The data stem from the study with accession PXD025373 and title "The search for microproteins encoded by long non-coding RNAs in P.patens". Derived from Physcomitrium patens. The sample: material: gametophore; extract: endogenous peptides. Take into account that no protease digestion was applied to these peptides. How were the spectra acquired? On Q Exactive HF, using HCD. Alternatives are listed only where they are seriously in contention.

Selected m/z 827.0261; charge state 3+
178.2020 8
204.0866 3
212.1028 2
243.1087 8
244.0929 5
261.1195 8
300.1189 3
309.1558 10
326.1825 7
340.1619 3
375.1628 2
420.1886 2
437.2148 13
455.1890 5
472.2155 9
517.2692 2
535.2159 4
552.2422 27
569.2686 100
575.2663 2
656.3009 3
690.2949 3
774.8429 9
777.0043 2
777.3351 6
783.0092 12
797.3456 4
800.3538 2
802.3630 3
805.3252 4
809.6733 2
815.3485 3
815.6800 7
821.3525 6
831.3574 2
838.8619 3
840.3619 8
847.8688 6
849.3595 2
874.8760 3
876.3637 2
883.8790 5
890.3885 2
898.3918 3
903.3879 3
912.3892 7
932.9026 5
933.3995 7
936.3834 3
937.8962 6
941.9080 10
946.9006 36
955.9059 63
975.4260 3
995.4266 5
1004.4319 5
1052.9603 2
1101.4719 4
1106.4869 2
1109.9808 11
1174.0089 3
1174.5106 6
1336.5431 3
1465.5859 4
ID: DTTKEDDAVSRGSGEMSGSPPNQN, 0.99
Modified residues: none
Chemical formula: C96H155N31O44S
Monoisotopic mass: 2478.0565 Da
Intensity explained: 77%
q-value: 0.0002
Organism: Physcomitrium patens
Order not shown by the fragments: D1-E5, S10-E15
Peak labels:
212.1028  int(PN)
243.1087  y(2)-18
244.0929  y(2)-17
261.1195  y(2)
300.1189  b(3)-18
309.1558  int(PPN)
340.1619  int(PNQ)
375.1628  y(3)
437.2148  int(PPNQ)
455.1890  y(4)-17
472.2155  y(4)
552.2422  y(5)-17
569.2686  y(5)
575.2663  b(5)
656.3009  y(6)
690.2949  b(6)
774.8429  b(15)^2
800.3538  y(8)
802.3630  y(16)^2
805.3252  b(7)
821.3525  p-17^3
831.3574  b(16)-18^2
840.3619  b(16)^2
874.8760  b(17)-18^2
876.3637  b(8)
883.8790  b(17)^2
903.3879  b(18)-18^2
912.3892  b(18)^2
946.9006  b(19)-18^2
955.9059  b(19)^2
975.4260  b(9)
995.4266  b(20)-18^2
1004.4319  b(20)^2
1052.9603  b(21)^2
1101.4719  b(22)-17^2
1109.9808  b(22)^2
1174.0089  b(23)^2
1174.5106  b(23)^2 M+1